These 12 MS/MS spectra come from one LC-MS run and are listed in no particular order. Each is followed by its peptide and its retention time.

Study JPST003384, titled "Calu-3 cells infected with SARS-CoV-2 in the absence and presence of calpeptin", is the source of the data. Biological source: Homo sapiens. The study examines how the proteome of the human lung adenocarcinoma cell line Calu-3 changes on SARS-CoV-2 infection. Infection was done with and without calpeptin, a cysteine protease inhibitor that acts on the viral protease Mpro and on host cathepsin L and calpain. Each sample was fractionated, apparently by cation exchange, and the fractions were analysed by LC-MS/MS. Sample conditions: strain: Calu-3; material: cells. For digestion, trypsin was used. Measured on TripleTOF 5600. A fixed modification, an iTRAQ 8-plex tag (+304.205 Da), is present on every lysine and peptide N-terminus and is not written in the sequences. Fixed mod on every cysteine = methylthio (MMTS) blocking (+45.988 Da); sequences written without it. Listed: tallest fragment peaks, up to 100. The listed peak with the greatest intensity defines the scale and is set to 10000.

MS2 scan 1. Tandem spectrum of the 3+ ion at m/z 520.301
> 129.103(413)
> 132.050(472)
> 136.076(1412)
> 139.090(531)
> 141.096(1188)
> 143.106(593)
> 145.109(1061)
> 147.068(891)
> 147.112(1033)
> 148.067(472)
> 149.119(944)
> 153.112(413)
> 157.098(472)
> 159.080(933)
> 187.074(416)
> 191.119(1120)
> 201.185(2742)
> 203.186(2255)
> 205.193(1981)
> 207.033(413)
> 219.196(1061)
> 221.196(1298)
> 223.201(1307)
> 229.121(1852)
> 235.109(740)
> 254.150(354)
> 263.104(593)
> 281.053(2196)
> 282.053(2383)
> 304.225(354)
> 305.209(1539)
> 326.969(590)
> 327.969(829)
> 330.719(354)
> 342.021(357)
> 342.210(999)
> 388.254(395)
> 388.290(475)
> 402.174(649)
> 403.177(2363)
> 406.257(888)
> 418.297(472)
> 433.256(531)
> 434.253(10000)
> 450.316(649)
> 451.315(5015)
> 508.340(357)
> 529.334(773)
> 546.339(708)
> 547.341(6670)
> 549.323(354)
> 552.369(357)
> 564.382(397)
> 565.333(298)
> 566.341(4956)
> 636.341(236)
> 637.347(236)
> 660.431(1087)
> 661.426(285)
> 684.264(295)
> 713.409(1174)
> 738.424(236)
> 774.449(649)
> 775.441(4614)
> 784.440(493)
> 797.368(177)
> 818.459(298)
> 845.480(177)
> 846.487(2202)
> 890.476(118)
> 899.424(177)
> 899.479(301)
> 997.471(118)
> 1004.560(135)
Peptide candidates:
1. EILDAFDK 99%
Peaks accounted for: 434.25 = b1 | 547.34 = b2 | 451.32 = y1 | 566.34 = y2 | 775.44 = b4 | 846.49 = b5 | 305.21 = tag ion | 713.41 = y3 | 660.43 = b3 | 406.26 = a1 | 529.33 = b2-H2O | 263.10 = internal-FD | 784.44 = y4 | 549.32 = y2-NH3 | 899.48 = y5
RT: 45.7 min

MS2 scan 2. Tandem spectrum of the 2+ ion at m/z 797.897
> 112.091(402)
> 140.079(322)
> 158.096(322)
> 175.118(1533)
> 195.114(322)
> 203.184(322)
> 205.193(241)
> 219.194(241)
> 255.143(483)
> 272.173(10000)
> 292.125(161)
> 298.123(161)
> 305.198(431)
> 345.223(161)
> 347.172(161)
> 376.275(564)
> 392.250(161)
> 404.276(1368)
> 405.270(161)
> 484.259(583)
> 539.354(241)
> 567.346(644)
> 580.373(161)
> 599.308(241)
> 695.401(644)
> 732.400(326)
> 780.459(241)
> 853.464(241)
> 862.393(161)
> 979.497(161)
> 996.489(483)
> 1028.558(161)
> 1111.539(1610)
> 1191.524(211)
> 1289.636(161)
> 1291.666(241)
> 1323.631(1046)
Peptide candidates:
1. VYQWDDPDPR 99%
Peaks accounted for: 272.17 = y2 | 1111.54 = b6 | 175.12 = y1 | 404.28 = b1 | 1323.63 = b8 | 567.35 = b2 | 695.40 = b3 | 484.26 = y4 | 255.14 = y2-NH3 | 539.35 = a2 | 1191.52 = y9 | 979.50 = b5-NH3
RT: 38.7 min

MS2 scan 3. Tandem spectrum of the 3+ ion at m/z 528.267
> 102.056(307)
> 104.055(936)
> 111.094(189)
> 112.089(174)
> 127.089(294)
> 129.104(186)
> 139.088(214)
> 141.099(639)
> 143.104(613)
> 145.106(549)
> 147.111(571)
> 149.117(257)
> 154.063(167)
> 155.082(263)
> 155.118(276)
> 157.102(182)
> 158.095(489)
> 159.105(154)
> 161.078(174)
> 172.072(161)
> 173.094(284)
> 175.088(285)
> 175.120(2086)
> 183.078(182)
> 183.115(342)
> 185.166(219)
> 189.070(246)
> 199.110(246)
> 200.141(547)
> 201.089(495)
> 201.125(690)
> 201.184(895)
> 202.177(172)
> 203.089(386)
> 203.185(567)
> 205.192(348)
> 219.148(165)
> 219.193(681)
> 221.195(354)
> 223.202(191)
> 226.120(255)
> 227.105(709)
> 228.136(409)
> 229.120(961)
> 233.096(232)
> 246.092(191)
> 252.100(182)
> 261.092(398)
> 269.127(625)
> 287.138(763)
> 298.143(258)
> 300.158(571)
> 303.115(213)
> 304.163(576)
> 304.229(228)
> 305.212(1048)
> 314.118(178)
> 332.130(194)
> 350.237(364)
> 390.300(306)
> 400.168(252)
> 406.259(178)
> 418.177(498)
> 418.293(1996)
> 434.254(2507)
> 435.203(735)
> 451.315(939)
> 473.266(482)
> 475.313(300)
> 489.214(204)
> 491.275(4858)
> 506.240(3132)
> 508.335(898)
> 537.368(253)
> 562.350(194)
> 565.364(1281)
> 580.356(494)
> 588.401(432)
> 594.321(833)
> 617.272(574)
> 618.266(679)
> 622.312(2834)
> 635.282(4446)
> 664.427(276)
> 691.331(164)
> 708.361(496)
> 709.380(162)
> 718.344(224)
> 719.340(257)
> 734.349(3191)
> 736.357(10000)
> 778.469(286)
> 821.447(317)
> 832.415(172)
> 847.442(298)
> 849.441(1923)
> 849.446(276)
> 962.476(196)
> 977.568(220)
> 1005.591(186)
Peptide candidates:
1. EGMNIVEAMER 99%
Peaks accounted for: 736.36 = b4 | 491.28 = b2 | 635.28 = y5 | 734.35 = y6 | 506.24 = y4 | 622.31 = b3 | 434.25 = b1 | 175.12 = y1 | 305.21 = tag ion | 229.12 = internal-VE | 104.06 = M immonium | 594.32 = a3 | 287.14 = y2-NH3 | 435.20 = y3 | 201.13 = internal-VE-CO | 618.27 = y5-NH3 | 304.16 = y2 | 617.27 = y5-H2O | 300.16 = internal-VEA | 200.14 = internal-NI-CO | 418.18 = y3-NH3 | 708.36 = a4 | 201.09 = internal-EA | 158.10 = y1-NH3 | 473.27 = b2-H2O | 228.14 = internal-NI | 261.09 = internal-ME | 821.45 = a5 | 102.06 = E immonium | 847.44 = y7 | 173.09 = internal-EA-CO | 849.45 = b5 | 719.34 = b4-NH3 | 189.07 = internal-GM | 233.10 = internal-ME-CO | 718.34 = b4-H2O | 489.21 = y4-NH3 | 332.13 = internal-EAM | 246.09 = internal-MN | 183.08 = internal-EA-H2O | 406.26 = a1 | 314.12 = internal-EAM-H2O | 832.42 = b5-NH3
RT: 45.5 min

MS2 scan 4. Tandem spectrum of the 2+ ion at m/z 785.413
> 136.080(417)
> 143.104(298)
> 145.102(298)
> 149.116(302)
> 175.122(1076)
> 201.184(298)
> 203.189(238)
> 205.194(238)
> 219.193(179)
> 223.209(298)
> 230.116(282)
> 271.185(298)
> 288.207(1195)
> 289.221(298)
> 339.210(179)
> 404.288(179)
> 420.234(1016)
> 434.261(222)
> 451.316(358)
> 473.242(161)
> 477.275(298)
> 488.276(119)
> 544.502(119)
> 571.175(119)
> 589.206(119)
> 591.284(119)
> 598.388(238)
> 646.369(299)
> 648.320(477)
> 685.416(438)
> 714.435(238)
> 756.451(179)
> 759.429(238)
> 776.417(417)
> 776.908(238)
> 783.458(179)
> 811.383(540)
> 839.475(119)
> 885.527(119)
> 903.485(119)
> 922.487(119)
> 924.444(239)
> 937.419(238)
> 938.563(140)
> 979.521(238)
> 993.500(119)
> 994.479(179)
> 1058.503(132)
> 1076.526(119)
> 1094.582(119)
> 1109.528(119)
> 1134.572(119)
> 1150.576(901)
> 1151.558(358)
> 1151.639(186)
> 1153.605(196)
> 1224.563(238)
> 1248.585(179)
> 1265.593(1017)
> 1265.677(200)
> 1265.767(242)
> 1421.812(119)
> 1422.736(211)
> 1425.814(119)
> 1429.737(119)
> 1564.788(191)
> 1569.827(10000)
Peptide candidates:
1. DGNGYISAAELR 99%
Peaks accounted for: 288.21 = y2 | 175.12 = y1 | 1265.59 = b10-NH3 | 420.23 = b1 | 1150.58 = y11 | 811.38 = b5 | 648.32 = b4 | 776.42 = prec-H2O(2+) | 759.43 = y7 | 776.91 = prec-NH3(2+) | 979.52 = y9 | 994.48 = b7-NH3 | 488.28 = y4 | 922.49 = y8 | 993.50 = b7-H2O | 1076.53 = y10-NH3
RT: 36.6 min

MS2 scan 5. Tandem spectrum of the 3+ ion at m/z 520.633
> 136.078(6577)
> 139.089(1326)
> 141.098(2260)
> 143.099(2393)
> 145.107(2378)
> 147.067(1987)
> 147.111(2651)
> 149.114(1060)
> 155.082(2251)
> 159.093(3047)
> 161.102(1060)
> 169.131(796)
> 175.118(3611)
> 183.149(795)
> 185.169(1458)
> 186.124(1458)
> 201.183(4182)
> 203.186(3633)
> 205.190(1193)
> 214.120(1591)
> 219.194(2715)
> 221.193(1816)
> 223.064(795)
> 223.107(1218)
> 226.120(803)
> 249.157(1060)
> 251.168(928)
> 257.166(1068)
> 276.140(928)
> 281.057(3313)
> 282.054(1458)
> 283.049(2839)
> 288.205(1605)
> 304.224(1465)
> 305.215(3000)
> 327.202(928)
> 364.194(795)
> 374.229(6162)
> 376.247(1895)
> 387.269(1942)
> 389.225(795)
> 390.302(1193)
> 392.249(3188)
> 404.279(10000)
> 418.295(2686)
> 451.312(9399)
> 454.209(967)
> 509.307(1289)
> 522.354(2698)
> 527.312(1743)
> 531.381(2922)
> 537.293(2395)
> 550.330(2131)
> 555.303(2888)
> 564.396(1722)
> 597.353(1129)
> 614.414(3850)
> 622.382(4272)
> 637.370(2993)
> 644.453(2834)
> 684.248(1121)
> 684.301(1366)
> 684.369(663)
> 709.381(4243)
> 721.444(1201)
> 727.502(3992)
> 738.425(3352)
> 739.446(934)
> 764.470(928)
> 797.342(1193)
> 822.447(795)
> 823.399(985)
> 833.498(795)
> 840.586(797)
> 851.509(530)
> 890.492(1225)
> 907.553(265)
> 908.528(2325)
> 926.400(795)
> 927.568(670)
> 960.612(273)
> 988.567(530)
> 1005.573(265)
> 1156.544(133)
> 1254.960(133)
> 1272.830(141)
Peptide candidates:
1. SYPGLTSYLVR 90%
Peaks accounted for: 136.08 = Y immonium | 709.38 = b4 | 175.12 = y1 | 738.43 = y6 | 392.25 = b1 | 305.22 = tag ion | 637.37 = y5 | 555.30 = b2 | 537.29 = b2-H2O | 908.53 = y8 | 550.33 = y4 | 387.27 = y3 | 527.31 = a2 | 890.49 = y8-H2O | 833.50 = y7-H2O | 851.51 = y7 | 1005.57 = y9
RT: 45.5 min

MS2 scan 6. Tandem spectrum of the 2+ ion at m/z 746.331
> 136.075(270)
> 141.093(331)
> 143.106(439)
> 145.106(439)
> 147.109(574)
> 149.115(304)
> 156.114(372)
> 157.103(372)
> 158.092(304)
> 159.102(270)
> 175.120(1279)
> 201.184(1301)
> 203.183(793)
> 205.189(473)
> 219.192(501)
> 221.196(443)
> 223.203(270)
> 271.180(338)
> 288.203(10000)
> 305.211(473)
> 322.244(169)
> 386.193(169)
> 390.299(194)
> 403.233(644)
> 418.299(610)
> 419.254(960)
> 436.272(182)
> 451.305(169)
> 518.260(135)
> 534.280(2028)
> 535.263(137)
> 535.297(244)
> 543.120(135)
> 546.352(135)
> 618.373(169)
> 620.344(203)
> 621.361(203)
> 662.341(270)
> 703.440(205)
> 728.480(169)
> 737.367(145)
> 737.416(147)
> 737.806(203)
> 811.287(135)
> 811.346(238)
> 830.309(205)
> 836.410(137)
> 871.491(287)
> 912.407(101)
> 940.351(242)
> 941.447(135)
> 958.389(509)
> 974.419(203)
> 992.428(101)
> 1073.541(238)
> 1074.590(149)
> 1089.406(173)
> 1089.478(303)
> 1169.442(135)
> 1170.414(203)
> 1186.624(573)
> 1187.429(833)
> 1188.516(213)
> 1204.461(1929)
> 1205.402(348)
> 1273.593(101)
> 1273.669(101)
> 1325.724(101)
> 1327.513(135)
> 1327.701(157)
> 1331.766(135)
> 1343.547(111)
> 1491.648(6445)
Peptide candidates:
1. NDQCYDDIR 99%
Peaks accounted for: 288.20 = y2 | 1491.65 = prec | 534.28 = b2 | 1204.46 = b7 | 175.12 = y1 | 419.25 = b1 | 1187.43 = b7-NH3 | 403.23 = y3 | 958.39 = y7 | 271.18 = y2-NH3 | 158.09 = y1-NH3 | 136.08 = Y immonium | 662.34 = b3 | 940.35 = y7-H2O | 811.35 = b4 | 830.31 = y6 | 737.81 = prec-NH3(2+) | 974.42 = b5 | 518.26 = y4 | 543.12 = internal-CYDD
RT: 33.5 min

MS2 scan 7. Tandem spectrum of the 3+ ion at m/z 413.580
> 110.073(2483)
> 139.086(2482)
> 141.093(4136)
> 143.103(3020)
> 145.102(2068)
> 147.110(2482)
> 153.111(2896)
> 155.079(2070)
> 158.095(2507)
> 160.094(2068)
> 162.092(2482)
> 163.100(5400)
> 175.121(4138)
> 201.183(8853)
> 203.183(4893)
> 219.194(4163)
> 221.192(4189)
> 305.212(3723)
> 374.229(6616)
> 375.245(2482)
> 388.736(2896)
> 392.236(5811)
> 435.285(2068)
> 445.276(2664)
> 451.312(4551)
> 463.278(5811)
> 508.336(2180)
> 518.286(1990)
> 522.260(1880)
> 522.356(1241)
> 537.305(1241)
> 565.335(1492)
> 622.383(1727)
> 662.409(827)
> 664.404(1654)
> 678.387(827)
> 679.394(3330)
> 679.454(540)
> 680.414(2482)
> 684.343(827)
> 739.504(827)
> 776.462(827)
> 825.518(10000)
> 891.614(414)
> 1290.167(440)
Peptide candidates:
1. SAPGGGGK 99%
Peaks accounted for: 392.24 = b1 | 463.28 = b2 | 451.31 = y1 | 305.21 = tag ion | 679.39 = y5 | 388.74 = y6(2+) | 445.28 = b2-H2O | 508.34 = y2 | 435.29 = a2 | 622.38 = y4 | 776.46 = y6
RT: 20.8 min

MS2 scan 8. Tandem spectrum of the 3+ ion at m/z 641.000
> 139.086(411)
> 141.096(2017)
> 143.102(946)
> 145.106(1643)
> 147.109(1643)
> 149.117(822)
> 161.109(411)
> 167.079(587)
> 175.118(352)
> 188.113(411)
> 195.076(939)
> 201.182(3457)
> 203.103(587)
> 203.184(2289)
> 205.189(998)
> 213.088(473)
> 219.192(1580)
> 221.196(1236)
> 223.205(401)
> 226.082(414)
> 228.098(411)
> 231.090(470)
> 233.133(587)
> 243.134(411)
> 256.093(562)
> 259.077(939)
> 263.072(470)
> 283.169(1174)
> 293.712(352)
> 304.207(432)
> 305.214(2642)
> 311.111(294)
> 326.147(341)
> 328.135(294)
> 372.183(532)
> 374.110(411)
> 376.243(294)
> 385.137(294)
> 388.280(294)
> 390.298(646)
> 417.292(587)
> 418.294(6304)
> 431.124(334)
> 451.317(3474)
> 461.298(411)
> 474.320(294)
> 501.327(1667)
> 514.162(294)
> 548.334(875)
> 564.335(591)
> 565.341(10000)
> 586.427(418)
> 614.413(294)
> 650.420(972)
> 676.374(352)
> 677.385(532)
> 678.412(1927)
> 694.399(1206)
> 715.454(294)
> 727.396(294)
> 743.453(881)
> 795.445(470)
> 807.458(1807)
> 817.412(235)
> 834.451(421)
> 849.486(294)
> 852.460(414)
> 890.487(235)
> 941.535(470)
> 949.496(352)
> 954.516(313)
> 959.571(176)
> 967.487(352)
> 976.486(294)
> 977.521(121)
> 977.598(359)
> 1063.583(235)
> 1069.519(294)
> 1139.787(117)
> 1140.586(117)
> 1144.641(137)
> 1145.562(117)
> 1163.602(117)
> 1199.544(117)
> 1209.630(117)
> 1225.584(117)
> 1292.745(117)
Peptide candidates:
1. LM[+15.9949]IEM[+15.9949]DGTENK 99%
Peaks accounted for: 565.34 = b2 | 418.29 = b1 | 451.32 = y1 | 678.41 = b3 | 807.46 = b4 | 501.33 = b2-CH4SO | 694.40 = y3 | 650.42 = a3 | 743.45 = b4-CH4SO | 548.33 = y2-NH3 | 390.30 = a1 | 677.39 = y3-NH3 | 795.45 = y4 | 834.45 = y5-H2O | 852.46 = y5 | 243.13 = internal-IE | 949.50 = y6-H2O | 967.49 = y6 | 614.41 = b3-CH4SO | 1069.52 = b6 | 890.49 = b5-CH4SO | 1225.58 = y8-H2O
RT: 33.7 min

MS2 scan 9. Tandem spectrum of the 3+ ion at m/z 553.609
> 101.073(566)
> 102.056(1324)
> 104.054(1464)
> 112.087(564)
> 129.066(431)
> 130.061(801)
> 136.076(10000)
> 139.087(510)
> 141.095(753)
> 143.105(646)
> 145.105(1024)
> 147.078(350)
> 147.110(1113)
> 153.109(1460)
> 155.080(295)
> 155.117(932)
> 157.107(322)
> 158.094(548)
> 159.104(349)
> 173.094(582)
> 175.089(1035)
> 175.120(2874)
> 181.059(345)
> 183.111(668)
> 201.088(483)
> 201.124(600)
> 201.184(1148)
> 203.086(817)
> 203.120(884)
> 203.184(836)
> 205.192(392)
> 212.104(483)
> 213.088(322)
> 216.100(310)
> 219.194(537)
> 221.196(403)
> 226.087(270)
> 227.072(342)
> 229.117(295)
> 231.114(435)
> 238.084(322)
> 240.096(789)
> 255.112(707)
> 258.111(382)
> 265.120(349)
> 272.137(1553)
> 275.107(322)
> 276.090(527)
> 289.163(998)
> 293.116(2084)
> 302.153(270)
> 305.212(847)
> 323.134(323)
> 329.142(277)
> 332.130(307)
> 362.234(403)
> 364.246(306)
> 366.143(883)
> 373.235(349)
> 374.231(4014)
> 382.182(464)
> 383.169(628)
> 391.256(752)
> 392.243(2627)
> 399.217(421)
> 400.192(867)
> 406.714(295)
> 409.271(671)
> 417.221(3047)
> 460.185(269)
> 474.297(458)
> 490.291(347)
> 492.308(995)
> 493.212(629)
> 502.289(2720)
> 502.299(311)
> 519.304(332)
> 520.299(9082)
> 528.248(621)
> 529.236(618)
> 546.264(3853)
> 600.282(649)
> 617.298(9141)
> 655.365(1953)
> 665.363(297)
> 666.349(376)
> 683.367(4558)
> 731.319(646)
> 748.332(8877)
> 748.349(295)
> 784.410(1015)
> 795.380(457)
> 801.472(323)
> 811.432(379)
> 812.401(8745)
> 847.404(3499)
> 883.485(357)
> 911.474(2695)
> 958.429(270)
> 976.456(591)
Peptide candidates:
1. SQYEVMAEQNR 99%
Peaks accounted for: 136.08 = Y immonium | 617.30 = y5 | 520.30 = b2 | 748.33 = y6 | 812.40 = b4 | 683.37 = b3 | 546.26 = y4 | 847.40 = y7 | 417.22 = y3 | 175.12 = y1 | 502.29 = b2-H2O | 911.47 = b5 | 392.24 = b1 | 655.37 = a3 | 272.14 = y2-NH3 | 104.05 = M immonium | 175.09 = internal-MA-CO | 784.41 = a4 | 289.16 = y2 | 492.31 = a2 | 203.12 = internal-VM-CO | 400.19 = y3-NH3 | 305.21 = tag ion | 203.09 = internal-MA | 600.28 = y5-NH3 | 731.32 = y6-NH3 | 528.25 = y4-H2O | 529.24 = y4-NH3 | 201.12 = internal-EV-CO | 976.46 = y8 | 112.09 = R-NH3 immonium | 158.09 = y1-NH3 | 201.09 = internal-AE | 795.38 = b4-NH3 | 231.11 = internal-VM | 666.35 = b3-NH3 | 883.49 = a5 | 265.12 = y4-NH3(2+) | 157.11 = y1-H2O | 364.25 = a1 | 665.36 = b3-H2O | 229.12 = internal-EV | 329.14 = internal-AEQ | 302.15 = internal-VMA | 958.43 = y8-H2O | 460.19 = internal-MAEQ
RT: 31.6 min

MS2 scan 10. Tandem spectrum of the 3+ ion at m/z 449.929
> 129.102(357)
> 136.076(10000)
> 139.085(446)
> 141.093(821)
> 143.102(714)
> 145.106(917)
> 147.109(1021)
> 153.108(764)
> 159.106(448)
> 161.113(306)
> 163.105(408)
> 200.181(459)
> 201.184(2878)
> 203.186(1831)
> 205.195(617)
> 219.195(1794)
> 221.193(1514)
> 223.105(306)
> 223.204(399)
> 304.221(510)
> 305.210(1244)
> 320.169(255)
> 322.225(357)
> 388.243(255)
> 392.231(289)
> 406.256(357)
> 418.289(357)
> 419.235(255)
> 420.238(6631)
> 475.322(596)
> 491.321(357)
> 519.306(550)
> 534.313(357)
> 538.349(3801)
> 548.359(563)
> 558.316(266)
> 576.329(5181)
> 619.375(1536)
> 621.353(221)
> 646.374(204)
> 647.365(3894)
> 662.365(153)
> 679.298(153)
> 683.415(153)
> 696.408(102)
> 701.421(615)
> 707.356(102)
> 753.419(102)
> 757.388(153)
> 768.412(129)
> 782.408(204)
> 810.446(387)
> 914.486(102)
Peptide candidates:
1. DVGAYSK 95%
Peaks accounted for: 136.08 = Y immonium | 420.24 = b1 | 576.33 = b3 | 647.37 = b4 | 538.35 = y2 | 619.38 = a4 | 305.21 = tag ion | 519.31 = b2 | 558.32 = b3-H2O
RT: 28.3 min

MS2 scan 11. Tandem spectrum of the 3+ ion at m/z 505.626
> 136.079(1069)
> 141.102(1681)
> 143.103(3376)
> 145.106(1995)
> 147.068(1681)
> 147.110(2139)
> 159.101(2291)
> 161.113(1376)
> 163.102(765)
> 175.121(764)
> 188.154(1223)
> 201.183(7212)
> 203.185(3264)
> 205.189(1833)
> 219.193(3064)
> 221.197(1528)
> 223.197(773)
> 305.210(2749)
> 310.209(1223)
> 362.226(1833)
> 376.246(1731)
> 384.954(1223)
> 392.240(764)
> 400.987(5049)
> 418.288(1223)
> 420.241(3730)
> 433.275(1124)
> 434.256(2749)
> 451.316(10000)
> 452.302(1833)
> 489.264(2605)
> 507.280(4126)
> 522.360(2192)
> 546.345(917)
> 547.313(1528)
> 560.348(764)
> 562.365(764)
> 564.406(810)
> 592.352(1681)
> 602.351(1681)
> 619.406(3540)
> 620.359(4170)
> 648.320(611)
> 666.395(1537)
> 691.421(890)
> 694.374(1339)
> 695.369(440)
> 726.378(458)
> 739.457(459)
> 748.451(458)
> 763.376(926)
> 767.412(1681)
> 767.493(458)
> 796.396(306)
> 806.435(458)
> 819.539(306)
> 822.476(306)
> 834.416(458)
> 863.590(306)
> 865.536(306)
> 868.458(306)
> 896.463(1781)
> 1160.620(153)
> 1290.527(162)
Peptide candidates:
1. DSIFEPAK 99%
Peaks accounted for: 451.32 = y1 | 620.36 = b3 | 507.28 = b2 | 420.24 = b1 | 619.41 = y3 | 489.26 = b2-H2O | 522.36 = y2 | 896.46 = b5 | 592.35 = a3 | 602.35 = b3-H2O | 767.41 = b4 | 310.21 = y3(2+) | 392.24 = a1 | 748.45 = y4
RT: 36.6 min

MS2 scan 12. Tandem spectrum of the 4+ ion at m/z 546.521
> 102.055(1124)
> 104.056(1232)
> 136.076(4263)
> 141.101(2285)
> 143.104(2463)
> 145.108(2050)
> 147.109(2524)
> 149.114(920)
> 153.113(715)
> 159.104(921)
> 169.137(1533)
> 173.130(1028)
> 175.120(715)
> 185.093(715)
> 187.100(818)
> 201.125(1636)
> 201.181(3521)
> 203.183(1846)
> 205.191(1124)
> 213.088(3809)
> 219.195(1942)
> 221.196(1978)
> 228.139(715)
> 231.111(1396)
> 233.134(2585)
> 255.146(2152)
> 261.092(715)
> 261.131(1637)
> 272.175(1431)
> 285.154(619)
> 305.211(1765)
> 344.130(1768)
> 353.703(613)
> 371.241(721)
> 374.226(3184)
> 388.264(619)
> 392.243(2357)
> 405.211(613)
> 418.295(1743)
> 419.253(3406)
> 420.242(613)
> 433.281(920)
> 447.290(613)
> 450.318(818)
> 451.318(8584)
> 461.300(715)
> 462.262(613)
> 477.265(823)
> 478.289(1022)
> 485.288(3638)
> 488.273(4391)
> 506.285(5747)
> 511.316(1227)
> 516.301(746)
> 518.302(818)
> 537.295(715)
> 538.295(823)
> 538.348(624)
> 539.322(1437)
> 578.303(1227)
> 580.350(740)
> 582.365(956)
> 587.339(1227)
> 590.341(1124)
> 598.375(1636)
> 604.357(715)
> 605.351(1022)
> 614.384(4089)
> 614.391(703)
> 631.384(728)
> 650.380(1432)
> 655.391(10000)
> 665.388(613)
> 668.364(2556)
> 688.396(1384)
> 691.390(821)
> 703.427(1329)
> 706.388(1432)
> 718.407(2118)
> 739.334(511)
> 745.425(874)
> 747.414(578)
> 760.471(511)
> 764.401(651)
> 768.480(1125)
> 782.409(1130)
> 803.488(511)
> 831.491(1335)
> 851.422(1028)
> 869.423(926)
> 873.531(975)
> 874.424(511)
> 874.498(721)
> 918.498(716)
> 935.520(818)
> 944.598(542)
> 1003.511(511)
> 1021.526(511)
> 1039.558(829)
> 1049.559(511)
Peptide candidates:
1. NSVTPDMMEEMYK 99%
Peaks accounted for: 451.32 = y1 | 506.29 = b2 | 488.27 = b2-H2O | 136.08 = Y immonium | 614.38 = y2 | 419.25 = b1 | 344.13 = internal-PDM | 305.21 = tag ion | 688.40 = b4-H2O | 587.34 = b3-H2O | 102.06 = E immonium | 478.29 = a2 | 605.35 = b3 | 745.43 = y3 | 918.50 = b6 | 739.33 = y9(2+) | 1003.51 = y5
RT: 43.2 min